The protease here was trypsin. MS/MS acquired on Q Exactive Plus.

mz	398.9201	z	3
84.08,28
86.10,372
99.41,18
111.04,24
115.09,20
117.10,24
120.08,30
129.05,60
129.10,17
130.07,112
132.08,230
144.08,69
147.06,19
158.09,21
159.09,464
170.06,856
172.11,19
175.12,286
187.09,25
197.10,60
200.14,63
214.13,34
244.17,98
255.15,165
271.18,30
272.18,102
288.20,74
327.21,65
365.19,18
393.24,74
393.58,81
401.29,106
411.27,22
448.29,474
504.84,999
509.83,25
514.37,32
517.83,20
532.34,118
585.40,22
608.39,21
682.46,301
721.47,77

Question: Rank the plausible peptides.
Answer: WLGRPALLLR - 99%

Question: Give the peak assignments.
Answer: 86.10 immonium L/I, 158.09 y1-NH3+, 159.09 immonium W, 175.12 y1+, 214.13 GR internal, 271.18 y2-NH3+, 272.18 a2+, 288.20 y2+, 327.21 LGR internal, 393.24 parent-NH3+++, 393.58 parent-NH3+++ isotope, 401.29 y3+, 411.27 y7-NH3++, 448.29 y8++, 504.84 y9++, 514.37 y4+, 585.40 y5+, 682.46 y6+

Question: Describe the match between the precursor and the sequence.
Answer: The error is -1.0 ppm relative to the theoretical m/z of 398.9205.

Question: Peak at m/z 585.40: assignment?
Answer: m/z 585.40, ion y5+, the last 5 residues (ALLLR), charge 1+.

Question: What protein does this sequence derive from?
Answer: L-fucose kinase (fcsk.L, A9UMM9), residues 666 to 675; it is shared, with other genes numbering 1.